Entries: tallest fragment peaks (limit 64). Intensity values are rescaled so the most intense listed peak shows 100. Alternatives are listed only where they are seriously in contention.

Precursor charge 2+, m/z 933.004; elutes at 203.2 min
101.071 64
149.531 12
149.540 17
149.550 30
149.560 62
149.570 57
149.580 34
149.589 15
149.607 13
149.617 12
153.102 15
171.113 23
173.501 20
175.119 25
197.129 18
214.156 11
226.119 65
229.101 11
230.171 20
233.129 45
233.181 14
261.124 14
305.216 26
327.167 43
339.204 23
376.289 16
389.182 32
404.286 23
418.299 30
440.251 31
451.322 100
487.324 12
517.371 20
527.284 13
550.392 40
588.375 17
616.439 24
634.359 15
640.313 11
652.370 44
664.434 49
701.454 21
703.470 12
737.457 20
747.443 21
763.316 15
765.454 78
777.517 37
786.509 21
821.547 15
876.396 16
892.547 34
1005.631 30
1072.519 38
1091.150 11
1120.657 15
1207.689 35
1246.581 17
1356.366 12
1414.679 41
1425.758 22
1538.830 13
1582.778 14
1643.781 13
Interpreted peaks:
| m/z | ion |
|---|---|
| 101.071 | Imm-Q |
| 171.113 | a2 |
| 305.216 | intact tag |
| 327.167 | b3 |
| 339.204 | int. PQI |
| 440.251 | b4 |
| 451.322 | y1 |
| 527.284 | b5 |
| 550.392 | y2 |
| 640.313 | b6-H2O |
| 664.434 | y3 |
| 777.517 | y4 |
| 892.547 | y5 |
| 1005.631 | y6 |
| 1120.657 | y7 |
| 1207.689 | y8 |
| 1425.758 | y10 |
Ranking:
* TPQISMSDIDLNVK[TMTpro]	0.99
Modified residues: a TMTpro tag on K14 | Theoretical neutral mass: 1863.9937 Da | Matched intensity: 35% | Bond coverage: 11 of 13 | Protein match: AHNAK nucleoprotein (Ahnak, E9Q616) | Position in protein: 4294-4307 | Observed mass: 1863.993 Da | Stretches of unproven order: T1-Q3

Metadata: The sample was prepared from Mus musculus. The digestion used trypsin. Peptides were fragmented with HCD and the spectra were recorded on Orbitrap Fusion.